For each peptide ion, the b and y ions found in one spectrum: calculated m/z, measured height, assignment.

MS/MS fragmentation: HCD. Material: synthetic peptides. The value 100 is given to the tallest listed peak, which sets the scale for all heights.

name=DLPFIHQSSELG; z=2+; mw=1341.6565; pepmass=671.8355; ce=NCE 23
m/z	Relative	ion
189.123	22	y2
229.118	12	b2
318.166	1	y3
326.171	2	b3
405.198	1	y4
469.740	1	b8++
473.239	1	b4
492.230	1	y5
513.256	1	b9++
557.780	100	y10++
577.777	21	b10++
586.324	1	b5
614.322	1	y11++
634.320	11	b11++
723.382	1	b6
757.348	4	y7
851.441	1	b7
870.432	2	y8
938.473	2	b8
1017.500	2	y9
1025.505	2	b9
1114.553	15	y10
1154.548	25	b10
$$$$

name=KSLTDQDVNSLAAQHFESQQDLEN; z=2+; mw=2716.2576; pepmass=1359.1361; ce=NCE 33
m/z	Relative	ion
133.061	10	y1
216.134	21	b2
329.218	36	b3
430.266	30	b4
545.293	100	b5
673.352	25	b6
788.378	89	b7
804.902	13	b15++
878.437	18	b16++
887.447	31	b8
986.474	13	b18++
1201.606	20	b11
1246.533	17	y10
$$$$

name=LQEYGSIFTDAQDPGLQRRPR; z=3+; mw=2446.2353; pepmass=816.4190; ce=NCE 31
m/z	Relative	ion
175.119	2	y1
242.150	22	b2
272.172	3	y2
371.193	10	b3
428.273	1	y3
490.299	100	y8++
547.812	1	y9++
591.277	1	b5
647.360	20	y11++
704.874	3	y12++
755.398	4	y13++
828.932	11	y14++
885.474	4	y15++
928.990	5	y16++
957.501	16	y17++
979.591	16	y8
1039.032	12	y18++
1103.554	18	y19++
1167.583	1	y20++
$$$$

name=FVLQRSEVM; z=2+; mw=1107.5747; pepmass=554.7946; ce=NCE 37
m/z	Relative	ion
150.058	22	y1
247.144	21	b2
249.127	6	y2
360.228	1	b3
430.735	1	b7++
481.260	1	y8++
621.302	10	y5
644.388	3	b5
731.420	9	b6
749.361	23	y6
860.462	34	b7
862.445	100	y7
959.531	3	b8
961.514	12	y8
$$$$

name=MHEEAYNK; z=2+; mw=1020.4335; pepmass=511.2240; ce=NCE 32
m/z	Relative	ion
147.113	36	y1
261.156	37	y2
269.107	97	b2
398.149	33	b3
445.704	100	y7++
495.256	13	y4
527.192	13	b4
598.229	28	b5
624.299	10	y5
753.341	79	y6
761.292	16	b6
890.400	15	y7
$$$$

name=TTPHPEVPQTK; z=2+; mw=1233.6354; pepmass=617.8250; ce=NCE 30
m/z	Relative	ion
147.113	5	y1
203.103	7	b2
248.160	8	y2
300.155	1	b3
376.219	1	y3
399.721	3	y7++
430.219	1	b8++
437.214	13	b4
468.251	12	y8++
473.272	25	y4
494.248	1	b9++
516.777	67	y9++
567.301	3	y10++
572.340	6	y5
663.310	1	b6
701.383	2	y6
762.378	8	b7
798.436	100	y7
935.495	7	y8
987.489	4	b9
1032.547	11	y9
1088.537	2	b10
$$$$

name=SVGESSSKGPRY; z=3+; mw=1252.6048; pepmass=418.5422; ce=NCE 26
m/z	Relative	ion
182.081	1	y1
187.108	9	b2
244.129	1	b3
354.195	1	y6++
397.711	2	y7++
435.235	1	y3
441.227	7	y8++
492.257	5	y4
505.749	2	y9++
534.259	100	y10++
583.794	3	y11++
620.352	1	y5
707.383	2	y6
794.416	1	y7
881.448	2	y8
$$$$

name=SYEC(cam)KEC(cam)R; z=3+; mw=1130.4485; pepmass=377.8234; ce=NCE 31
m/z	Relative	ion
175.119	72	y1
335.150	100	y2
376.663	71	y5++
441.184	21	y6++
464.192	84	y3
522.716	26	y7++
592.287	72	y4
752.318	26	y5
$$$$

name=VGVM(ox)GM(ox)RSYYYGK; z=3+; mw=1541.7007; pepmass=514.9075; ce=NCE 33
m/z	Relative	ion
147.113	51	y1
157.097	34	b2
204.134	54	y2
256.166	6	b3
367.198	34	y3
530.261	13	y4
570.761	25	y9++
588.762	10	b10++
644.278	47	y10++
693.813	20	y11++
722.323	100	y12++
1013.454	13	b9
1176.518	11	b10
$$$$

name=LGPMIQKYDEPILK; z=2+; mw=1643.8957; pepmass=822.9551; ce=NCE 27
m/z	Relative	ion
147.113	18	y1
260.197	40	y2
268.166	11	b3
373.281	2	y3
399.206	21	b4
470.334	45	y4
512.290	25	b5
523.771	3	b9++
588.292	3	b10++
599.376	30	y5
623.856	5	y10++
636.818	30	b11++
640.349	14	b6
689.376	2	y11++
693.360	12	b12++
714.403	11	y6
737.902	100	y12++
749.902	7	b13++
766.413	60	y13++
768.444	9	b7
877.467	34	y7
931.507	5	b8
1005.562	33	y8
1046.534	33	b9
1133.620	49	y9
1175.577	38	b10
1246.704	22	y10
1272.629	4	b11
1377.745	6	y11
1385.713	24	b12
1498.797	12	b13
$$$$